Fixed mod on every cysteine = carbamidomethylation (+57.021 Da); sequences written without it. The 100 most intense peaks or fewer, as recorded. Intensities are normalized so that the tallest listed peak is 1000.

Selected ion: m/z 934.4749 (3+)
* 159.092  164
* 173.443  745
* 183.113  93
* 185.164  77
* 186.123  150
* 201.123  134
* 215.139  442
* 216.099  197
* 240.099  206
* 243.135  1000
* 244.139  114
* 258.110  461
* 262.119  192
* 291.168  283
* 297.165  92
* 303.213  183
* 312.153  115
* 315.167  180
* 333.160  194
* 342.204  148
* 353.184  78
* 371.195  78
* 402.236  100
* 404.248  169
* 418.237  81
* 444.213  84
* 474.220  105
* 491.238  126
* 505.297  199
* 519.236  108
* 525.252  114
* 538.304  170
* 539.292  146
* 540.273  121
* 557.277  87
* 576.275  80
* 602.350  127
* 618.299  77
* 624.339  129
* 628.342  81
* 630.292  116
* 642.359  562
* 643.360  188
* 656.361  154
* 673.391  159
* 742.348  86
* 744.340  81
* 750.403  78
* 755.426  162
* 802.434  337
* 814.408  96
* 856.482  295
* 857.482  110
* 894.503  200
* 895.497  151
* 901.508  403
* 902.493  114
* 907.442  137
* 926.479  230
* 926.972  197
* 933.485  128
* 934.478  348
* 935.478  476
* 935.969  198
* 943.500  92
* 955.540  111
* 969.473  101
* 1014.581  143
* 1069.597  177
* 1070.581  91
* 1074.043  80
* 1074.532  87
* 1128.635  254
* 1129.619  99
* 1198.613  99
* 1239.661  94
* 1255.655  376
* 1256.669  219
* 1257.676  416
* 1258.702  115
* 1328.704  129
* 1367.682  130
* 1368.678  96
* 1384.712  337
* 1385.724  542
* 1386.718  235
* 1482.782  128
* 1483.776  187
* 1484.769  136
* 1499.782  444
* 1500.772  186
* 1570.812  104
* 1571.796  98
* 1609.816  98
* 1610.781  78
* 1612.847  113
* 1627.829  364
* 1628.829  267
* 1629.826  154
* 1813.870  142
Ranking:
1. LEVTNVGGFAWGSVEGENVTIHTISGK	very high, 99%
Mods: none
Chemical formula: C124H193N33O41
Precursor error: -0.1 ppm
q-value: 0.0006
Organism: Fusobacterium nucleatum
Order not shown by the fragments: L1-E2, T4-V6, G7-A10, G16-E17, T20-I21, S25-K27
Identified fragments:
243.135	b2+
642.359	y6+
1385.724	y13+ M+1
215.139	a2+
1255.655	y12+
1627.829	y16+
934.478	prec+++
1384.712	y13+
856.482	y8+
291.168	y3+
1628.829	y16+ M+1
1386.718	y13+ M+2
1256.669	y12+ M+1
505.297	y5+
262.119	GGF internal
643.360	y6+ M+1
1483.776	y14+
315.167	VTN internal
1069.597	y10+
404.248	y4+
159.092	imm(W)
1629.826	y16+ M+2
656.361	b6+
186.123	y2-H2O+
342.204	b3+
539.292	b5-H2O+
907.442	y17++
1484.769	y14+ M+1
1367.682	y13-NH3+
624.339	y6-H2O+
540.273	b5-NH3+
244.139	b2+ M+1
955.540	y9+
857.482	y8+ M+1
1570.812	y15+
1609.816	y16-H2O+
1368.678	y13-NH3+ M+1
814.408	y16++
628.342	y12++
1610.781	y16-NH3+

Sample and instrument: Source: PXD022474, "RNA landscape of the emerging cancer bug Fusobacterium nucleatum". The sample was prepared from Fusobacterium nucleatum subsp. nucleatum ATCC 23726. Experimental condition: strain: ATCC 23726. The digestion used trypsin. These are HCD spectra acquired on Orbitrap Fusion.